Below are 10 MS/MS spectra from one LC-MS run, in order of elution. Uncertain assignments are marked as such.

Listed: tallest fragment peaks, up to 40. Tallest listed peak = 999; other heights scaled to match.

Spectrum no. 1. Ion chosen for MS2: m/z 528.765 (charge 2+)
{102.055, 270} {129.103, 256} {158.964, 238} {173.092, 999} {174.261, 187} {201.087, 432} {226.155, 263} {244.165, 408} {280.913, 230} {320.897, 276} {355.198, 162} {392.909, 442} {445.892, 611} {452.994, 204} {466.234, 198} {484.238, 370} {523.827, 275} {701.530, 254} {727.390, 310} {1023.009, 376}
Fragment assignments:
m/z 244.165: y2
m/z 727.390: y6
m/z 201.087: b2
m/z 129.103: y1-18
m/z 226.155: y2-18
m/z 355.198: y3-18
m/z 484.238: y4-18
m/z 173.092: a2
m/z 102.055: imm(E)
Best candidate: AEEPKEEPK - fairly confident
Bonds covered: 3 of 8

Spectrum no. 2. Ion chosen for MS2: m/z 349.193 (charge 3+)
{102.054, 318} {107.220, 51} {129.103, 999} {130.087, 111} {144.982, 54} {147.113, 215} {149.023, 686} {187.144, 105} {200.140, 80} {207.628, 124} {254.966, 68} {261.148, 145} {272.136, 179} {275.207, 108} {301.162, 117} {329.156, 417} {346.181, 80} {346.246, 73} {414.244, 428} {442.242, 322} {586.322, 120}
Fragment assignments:
m/z 147.113: y1
m/z 275.207: y2
m/z 346.246: y3
m/z 272.136: b2
m/z 329.156: b3
m/z 442.242: b4
m/z 129.103: y1-18
m/z 130.087: y1-17
m/z 586.322: y5-18
m/z 301.162: a3
m/z 414.244: a4
m/z 102.054: imm(E)
Best candidate: RDGIEEAKK - confident
Bonds covered: 6 of 8

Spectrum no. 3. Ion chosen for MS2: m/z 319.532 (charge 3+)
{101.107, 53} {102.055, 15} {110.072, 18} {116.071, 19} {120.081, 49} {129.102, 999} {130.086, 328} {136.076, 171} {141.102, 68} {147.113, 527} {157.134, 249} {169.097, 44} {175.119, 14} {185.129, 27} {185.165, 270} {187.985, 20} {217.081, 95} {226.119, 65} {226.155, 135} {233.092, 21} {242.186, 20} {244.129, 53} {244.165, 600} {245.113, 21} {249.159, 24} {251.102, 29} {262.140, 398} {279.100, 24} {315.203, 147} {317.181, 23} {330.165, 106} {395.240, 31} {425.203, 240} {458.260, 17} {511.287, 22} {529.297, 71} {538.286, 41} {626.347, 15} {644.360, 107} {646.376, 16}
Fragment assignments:
m/z 147.113: y1
m/z 244.165: y2
m/z 315.203: y3
m/z 644.360: y6
m/z 185.129: b2
m/z 529.297: b5
m/z 129.102: y1-18
m/z 130.086: y1-17
m/z 226.155: y2-18
m/z 626.347: y6-18
m/z 511.287: b5-18
m/z 157.134: a2
m/z 141.102: int(AP-28)
m/z 169.097: int(AP)
m/z 217.081: int(SE)
m/z 242.186: int(IK)
m/z 330.165: int(SEI)
m/z 458.260: int(IKSE)
m/z 101.107: imm(K)
m/z 102.055: imm(E)
Best candidate: AIKSEIAPK - confident
Bonds covered: 6 of 8

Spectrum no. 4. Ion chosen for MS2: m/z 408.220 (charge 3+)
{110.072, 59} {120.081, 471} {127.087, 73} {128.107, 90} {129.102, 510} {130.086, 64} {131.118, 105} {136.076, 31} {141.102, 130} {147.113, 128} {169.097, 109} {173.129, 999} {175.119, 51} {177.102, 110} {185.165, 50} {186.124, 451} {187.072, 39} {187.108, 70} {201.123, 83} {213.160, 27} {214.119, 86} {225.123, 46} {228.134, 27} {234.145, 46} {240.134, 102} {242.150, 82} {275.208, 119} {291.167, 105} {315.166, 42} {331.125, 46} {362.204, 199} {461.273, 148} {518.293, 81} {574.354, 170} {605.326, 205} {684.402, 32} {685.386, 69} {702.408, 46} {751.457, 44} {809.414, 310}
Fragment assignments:
m/z 147.113: y1
m/z 275.208: y2
m/z 461.273: y4
m/z 518.293: y5
m/z 605.326: y6
m/z 809.414: y8
m/z 201.123: b2
m/z 315.166: b3
m/z 129.102: y1-18
m/z 130.086: y1-17
m/z 173.129: a2
m/z 186.124: int(NV-28)
m/z 187.072: int(GE)
m/z 214.119: int(NV)
m/z 228.134: int(LN)
m/z 331.125: int(SGGE)
m/z 120.081: imm(F)
Best candidate: SLNVGFSGGEKK - confident
Bonds covered: 8 of 11

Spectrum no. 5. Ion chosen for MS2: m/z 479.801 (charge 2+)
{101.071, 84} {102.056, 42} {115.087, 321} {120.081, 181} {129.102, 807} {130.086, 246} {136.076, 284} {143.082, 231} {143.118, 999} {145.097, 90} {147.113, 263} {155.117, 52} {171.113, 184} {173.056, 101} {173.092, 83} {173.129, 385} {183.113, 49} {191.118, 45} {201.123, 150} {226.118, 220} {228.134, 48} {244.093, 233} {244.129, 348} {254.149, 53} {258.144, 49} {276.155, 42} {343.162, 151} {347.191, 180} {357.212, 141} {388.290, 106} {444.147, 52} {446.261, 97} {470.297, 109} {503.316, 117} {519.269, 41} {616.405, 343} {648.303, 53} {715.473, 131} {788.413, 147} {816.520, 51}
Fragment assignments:
m/z 147.113: y1
m/z 388.290: y3
m/z 503.316: y4
m/z 616.405: y5
m/z 715.473: y6
m/z 816.520: y7
m/z 143.082: b2
m/z 244.129: b3
m/z 129.102: y1-18
m/z 130.086: y1-17
m/z 226.118: b3-18
m/z 115.087: a2
m/z 357.212: int(LDK)
m/z 470.297: int(LDKI)
Best candidate: AATVLDKIK - confident
Bonds covered: 6 of 8

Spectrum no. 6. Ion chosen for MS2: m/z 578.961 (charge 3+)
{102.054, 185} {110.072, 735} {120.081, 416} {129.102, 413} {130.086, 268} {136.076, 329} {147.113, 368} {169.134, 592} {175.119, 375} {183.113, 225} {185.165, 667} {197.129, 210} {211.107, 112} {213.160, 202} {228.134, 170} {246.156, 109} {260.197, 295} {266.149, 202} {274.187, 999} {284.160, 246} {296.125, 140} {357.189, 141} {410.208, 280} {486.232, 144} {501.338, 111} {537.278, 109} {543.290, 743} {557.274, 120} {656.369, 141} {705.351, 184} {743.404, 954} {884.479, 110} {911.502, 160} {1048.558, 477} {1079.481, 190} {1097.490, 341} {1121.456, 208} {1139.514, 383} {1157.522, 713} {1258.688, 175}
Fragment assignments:
m/z 147.113: y1
m/z 260.197: y2
m/z 501.338: y5
m/z 228.134: b2
m/z 129.102: y1-18
m/z 130.086: y1-17
m/z 656.369: y7-17
m/z 211.107: b2-17
m/z 357.189: b3-18
m/z 486.232: b4-18
m/z 102.054: imm(E)
m/z 120.081: imm(F)
Best candidate: LNFERDSAEGDAAVLK - fairly confident
Bonds covered: 4 of 15

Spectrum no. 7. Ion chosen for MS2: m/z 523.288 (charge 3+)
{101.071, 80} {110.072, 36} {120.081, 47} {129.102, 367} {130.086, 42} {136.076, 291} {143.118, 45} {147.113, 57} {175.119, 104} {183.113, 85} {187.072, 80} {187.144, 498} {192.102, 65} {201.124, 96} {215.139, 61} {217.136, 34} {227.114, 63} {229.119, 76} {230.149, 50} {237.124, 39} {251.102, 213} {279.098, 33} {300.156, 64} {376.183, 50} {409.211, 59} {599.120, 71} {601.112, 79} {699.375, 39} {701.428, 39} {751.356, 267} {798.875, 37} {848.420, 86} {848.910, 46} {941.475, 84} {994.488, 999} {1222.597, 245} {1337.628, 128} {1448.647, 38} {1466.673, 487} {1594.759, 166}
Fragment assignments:
m/z 147.113: y1
m/z 699.375: y6
m/z 941.475: y8
m/z 215.139: b2
m/z 129.102: y1-18
m/z 130.086: y1-17
m/z 187.144: a2
m/z 101.071: imm(Q)
m/z 110.072: imm(H)
Best candidate: TLGELLNQSHQSLK - fairly confident
Bonds covered: 4 of 13
Likely co-fragmented peptide: LDYTKEDIDSRPFSNMR [z=4] - y1 175.119, b2 229.119, y6 751.356, y8 994.488, y10 1222.597, y11 1337.628, y12 1466.673, y13 1594.759

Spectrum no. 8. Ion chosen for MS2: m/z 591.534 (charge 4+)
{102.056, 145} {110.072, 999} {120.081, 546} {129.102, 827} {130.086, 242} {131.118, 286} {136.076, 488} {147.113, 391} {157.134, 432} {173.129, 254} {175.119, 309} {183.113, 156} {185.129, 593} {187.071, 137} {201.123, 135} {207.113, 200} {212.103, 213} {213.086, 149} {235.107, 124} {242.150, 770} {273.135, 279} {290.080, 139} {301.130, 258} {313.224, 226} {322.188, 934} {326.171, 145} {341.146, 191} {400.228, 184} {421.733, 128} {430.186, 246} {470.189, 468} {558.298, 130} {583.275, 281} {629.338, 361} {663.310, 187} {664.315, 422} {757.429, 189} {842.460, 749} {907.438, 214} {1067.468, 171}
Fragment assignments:
m/z 175.119: y1
m/z 400.228: y4
m/z 558.298: y6
m/z 629.338: y7
m/z 757.429: y8
m/z 187.071: b2
m/z 120.081: imm(F)
Best candidate: ADIAQSFATADDDGDIKAGTPAGR - fairly confident
Bonds covered: 6 of 23

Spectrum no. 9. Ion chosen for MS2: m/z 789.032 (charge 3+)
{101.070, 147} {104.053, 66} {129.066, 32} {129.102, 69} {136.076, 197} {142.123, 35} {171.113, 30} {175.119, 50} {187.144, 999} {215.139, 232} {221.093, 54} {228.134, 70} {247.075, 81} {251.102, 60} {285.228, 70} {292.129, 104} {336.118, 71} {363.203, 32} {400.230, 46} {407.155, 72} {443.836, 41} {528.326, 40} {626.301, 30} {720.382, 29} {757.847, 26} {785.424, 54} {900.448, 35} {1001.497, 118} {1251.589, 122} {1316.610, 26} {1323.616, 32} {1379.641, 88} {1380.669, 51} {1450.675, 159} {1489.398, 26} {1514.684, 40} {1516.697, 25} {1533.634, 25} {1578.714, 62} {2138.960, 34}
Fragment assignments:
m/z 175.119: y1
m/z 720.382: y6
m/z 1514.684: y14
m/z 757.847: y14(2+)
m/z 215.139: b2
m/z 400.230: y4-64
m/z 528.326: y5-64
m/z 785.424: y7-64
m/z 900.448: y8-64
m/z 1001.497: y9-64
m/z 1251.589: y11-64
m/z 187.144: a2
m/z 129.066: int(GA)
m/z 171.113: int(AV)
m/z 221.093: int(YG)
m/z 228.134: int(GAV)
m/z 247.075: int(MD)
m/z 251.102: int(SY)
m/z 292.129: int(YGA)
m/z 336.118: int(DYG)
m/z 407.155: int(DYGA)
m/z 101.070: imm(Q)
m/z 104.053: imm(M)
m/z 136.076: imm(Y)
Best candidate: TIMDYGAVAGASYTDEQKAAM[Oxidation]R - tentative

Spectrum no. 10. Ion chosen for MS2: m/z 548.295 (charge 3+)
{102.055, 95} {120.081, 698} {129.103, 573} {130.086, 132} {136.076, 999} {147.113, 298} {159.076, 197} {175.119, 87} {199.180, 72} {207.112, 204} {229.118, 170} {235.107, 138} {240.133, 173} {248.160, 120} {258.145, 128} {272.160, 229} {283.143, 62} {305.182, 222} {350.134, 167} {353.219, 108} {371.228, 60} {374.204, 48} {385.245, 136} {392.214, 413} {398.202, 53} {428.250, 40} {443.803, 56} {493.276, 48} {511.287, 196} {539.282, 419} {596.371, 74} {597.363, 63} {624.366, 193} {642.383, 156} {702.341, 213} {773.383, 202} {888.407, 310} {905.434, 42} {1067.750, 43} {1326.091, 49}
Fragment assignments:
m/z 147.113: y1
m/z 248.160: y2
m/z 305.182: y3
m/z 392.214: y4
m/z 539.282: y5
m/z 702.341: y6
m/z 773.383: y7
m/z 888.407: y8
m/z 258.145: b2
m/z 642.383: b6
m/z 129.103: y1-18
m/z 130.086: y1-17
m/z 374.204: y4-18
m/z 240.133: b2-18
m/z 398.202: b4-18
m/z 511.287: b5-18
m/z 624.366: b6-18
m/z 102.055: a1
m/z 159.076: int(TG)
m/z 207.112: int(AY-28)
m/z 229.118: int(ID)
m/z 235.107: int(AY)
m/z 272.160: int(TGL)
m/z 350.134: int(DAY)
m/z 385.245: int(TGLI)
m/z 120.081: imm(F)
m/z 136.076: imm(Y)
Best candidate: EKTGLIIDAYFSGTK - fairly confident
Bonds covered: 10 of 14

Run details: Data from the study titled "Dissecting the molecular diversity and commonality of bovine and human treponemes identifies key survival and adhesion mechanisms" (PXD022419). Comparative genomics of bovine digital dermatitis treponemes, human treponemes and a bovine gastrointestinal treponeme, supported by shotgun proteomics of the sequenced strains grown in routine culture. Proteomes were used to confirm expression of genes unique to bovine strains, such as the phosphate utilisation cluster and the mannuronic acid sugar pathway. Experimental condition: material: cell pellet. The protein sample was treated with trypsin for digestion. Spectra from Q Exactive.